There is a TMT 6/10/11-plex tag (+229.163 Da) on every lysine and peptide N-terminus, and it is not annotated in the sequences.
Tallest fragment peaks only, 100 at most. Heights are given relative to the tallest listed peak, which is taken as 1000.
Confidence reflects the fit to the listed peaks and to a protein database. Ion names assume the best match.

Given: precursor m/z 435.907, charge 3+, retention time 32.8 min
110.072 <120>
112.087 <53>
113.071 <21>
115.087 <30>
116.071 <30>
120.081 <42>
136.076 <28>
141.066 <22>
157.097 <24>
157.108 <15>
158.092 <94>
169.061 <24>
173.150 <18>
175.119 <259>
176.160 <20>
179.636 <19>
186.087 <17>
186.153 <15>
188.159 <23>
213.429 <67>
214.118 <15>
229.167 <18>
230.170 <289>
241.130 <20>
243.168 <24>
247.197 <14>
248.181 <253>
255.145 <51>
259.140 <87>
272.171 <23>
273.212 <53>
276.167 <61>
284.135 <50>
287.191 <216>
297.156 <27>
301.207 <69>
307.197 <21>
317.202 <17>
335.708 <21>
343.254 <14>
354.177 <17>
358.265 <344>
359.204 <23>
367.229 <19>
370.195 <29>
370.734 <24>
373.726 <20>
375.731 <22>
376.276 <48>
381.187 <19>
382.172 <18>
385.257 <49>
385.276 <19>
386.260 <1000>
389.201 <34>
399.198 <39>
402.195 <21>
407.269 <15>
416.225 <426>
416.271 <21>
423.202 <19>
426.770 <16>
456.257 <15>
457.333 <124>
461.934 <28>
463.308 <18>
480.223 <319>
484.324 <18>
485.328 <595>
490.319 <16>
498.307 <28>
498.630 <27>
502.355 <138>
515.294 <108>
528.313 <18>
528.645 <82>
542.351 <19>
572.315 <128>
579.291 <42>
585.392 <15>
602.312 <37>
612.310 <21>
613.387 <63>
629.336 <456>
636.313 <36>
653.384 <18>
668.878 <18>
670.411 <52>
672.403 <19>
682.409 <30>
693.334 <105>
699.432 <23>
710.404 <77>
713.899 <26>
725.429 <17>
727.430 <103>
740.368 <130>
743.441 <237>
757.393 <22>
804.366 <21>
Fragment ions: y1 at 175.119 | y2 at 276.167 | y3 at 423.202 | y4 at 480.223 | y5 at 579.291 | y6 at 636.313 | y7 at 693.334 | b1 at 287.191 | b2 at 386.260 | b3 at 485.328 | b4 at 613.387 | b5 at 670.411 | b6 at 727.430 | y1-H2O at 157.108 | y1-NH3 at 158.092 | y2-NH3 at 259.140 | y3-CH4SO at 359.204 | y4-CH4SO at 416.225 | y5-CH4SO at 515.294 | y6-CH4SO at 572.315 | y7-CH4SO at 629.336 | y8-CH4SO at 757.393 | y8-NH3 at 804.366 | y8-H2O++ at 402.195 | b5-NH3 at 653.384 | b6-NH3 at 710.404 | a2 at 358.265 | a3 at 457.333 | a4 at 585.392 | a6 at 699.432 | int GV at 157.097 | int QG at 186.087 | int GGV at 214.118 | imm(R-NH3) at 112.087 | tag ion at 230.170
ID: GVVQGGVGM[Oxidation]TR - 0.99
Formula: C51[13C]4H97N16[15N]O17S; Bond coverage: 10 of 10; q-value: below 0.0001

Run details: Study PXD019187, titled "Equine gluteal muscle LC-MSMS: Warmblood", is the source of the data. The sample was taken from Equus caballus. The sample: strain: Warmblood; material: gluteus medius muscle; mixed groups: myofibrillar myopathy and control horses in one TMT10 set; extract: RIPA buffer protein extract, tryptic peptides. Peptides were produced with trypsin as the protease. Run on Q Exactive HF.